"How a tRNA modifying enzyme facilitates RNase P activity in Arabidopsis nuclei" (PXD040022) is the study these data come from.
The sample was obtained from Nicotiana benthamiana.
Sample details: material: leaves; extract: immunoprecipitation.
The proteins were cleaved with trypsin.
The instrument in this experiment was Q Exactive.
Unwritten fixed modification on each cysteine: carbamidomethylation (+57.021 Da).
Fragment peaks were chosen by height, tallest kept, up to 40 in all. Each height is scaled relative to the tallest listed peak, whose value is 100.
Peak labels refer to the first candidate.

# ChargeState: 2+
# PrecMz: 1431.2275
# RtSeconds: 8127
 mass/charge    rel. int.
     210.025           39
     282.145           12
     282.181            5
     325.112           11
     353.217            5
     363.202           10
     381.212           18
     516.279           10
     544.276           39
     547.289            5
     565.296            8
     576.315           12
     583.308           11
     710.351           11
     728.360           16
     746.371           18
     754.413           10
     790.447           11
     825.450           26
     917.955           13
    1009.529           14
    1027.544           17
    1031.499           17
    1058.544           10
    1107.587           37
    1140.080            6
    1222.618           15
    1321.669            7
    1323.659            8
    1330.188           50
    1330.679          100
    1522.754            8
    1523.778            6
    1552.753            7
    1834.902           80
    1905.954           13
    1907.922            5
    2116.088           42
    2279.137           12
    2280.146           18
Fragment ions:
282.145: b3-H2O
282.181: internal PLA
381.212: internal PPSV
544.276: internal PPSVY
565.296: b6-H2O
576.315: y5
583.308: b6
728.360: b7-H2O
746.371: b7
790.447: y7
917.955: y18++
1009.529: b10-H2O
1027.544: b10
1058.544: y21++
1107.587: y10
1140.080: y22++
1222.618: y11
1321.669: b14-H2O
1323.659: y12
1330.188: y26++
1330.679: y26++ 13C
1522.754: y14
1834.902: y18
1905.954: y19
2116.088: y21
2279.137: y22
2280.146: y22 13C
Putative IDs:
1. TTPPSVYPLAPGSAAQTN[+0.9840]SMVTLGCLVK: 0.90
Modifications: deamidation on N18
Formula: C125H205N31O41S2
Precursor error: +1.9 ppm
Cleavages seen: 11 of 27
Observed mass: 2860.440 Da
Residues whose order the peaks leave open: P3-V6, P8-L9, P11-A14, A15-Q16, S19-V21, T22-L23, G24-K28